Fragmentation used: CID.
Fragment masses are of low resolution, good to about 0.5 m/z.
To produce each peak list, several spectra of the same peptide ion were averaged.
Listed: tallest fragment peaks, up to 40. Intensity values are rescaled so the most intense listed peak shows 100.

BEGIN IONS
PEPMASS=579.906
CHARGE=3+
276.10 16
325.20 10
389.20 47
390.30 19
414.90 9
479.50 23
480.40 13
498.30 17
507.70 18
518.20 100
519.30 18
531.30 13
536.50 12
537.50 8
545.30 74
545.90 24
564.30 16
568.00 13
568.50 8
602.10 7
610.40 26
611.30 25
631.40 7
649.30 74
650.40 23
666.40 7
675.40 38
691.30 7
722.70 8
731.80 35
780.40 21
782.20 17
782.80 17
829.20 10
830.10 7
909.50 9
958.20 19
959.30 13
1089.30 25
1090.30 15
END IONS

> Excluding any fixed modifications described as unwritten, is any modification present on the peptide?
Yes, this peptide has carbamidomethylation on C4.

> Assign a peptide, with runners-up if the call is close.
DWHC[Carbamidomethyl]TEEMMELTR
Certainty: 99%
Runners-up: nothing close

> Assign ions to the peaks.
276.10 is y_2 | 325.20 is y_5²⁺ | 389.20 is y_3 | 479.50 is b_7²⁺ or y_11³⁺ | 518.20 is y_4 | 519.30 is y_4+i | 545.30 is b_8²⁺ | 631.40 is y_5-H2O | 649.30 is y_5 | 666.40 is b_10-H2O²⁺ | 675.40 is b_10²⁺ | 722.70 is b_11-H2O²⁺ | 731.80 is b_11²⁺ | 780.40 is y_6 | 782.20 is b_12²⁺ | 829.20 is b_6 | 830.10 is b_6+i | 909.50 is y_7 | 958.20 is b_7 | 959.30 is b_7+i | 1089.30 is b_8 | 1090.30 is b_8+i